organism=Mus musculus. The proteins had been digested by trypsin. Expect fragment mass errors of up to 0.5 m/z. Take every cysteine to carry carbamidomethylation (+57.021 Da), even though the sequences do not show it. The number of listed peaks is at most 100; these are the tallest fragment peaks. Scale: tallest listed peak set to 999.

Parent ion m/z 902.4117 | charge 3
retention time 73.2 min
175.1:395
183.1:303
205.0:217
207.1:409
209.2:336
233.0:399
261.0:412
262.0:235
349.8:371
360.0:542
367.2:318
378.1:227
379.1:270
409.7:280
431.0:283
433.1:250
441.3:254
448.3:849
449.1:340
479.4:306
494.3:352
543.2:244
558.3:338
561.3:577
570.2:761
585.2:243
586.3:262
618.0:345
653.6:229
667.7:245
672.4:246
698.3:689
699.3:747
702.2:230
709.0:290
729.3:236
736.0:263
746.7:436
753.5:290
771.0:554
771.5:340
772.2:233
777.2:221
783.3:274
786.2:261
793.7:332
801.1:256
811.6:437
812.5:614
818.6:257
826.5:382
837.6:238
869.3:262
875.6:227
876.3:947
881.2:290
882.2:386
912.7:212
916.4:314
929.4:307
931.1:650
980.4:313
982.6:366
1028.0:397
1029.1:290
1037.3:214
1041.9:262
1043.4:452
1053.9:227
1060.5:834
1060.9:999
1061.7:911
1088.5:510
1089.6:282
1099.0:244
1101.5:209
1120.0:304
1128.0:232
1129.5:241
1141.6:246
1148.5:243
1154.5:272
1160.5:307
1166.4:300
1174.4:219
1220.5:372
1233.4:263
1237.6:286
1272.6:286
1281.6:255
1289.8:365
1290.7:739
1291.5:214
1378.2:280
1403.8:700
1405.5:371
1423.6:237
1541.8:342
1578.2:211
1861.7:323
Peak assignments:
y1 175.1
y4 448.3
y5 561.3
y6 698.3
y6²⁺ 349.8
y7 811.6
y9 1088.5
y12 1403.8
y12²⁺ 702.2
y13²⁺ 771.0
y18²⁺ 1060.9
b3 378.1
b12²⁺ 709.0
y5-H2O 543.2
y11-NH3 1272.6
y4 isotope 449.1
y9 isotope 1089.6
Leading candidate: TM[Oxidation]EAHPYSTMHNSNNYLHLSVSR (0.50); or TMEAHPYSTM[Oxidation]HNSNNYLHLSVSR (0.45)
Taxon: Mus musculus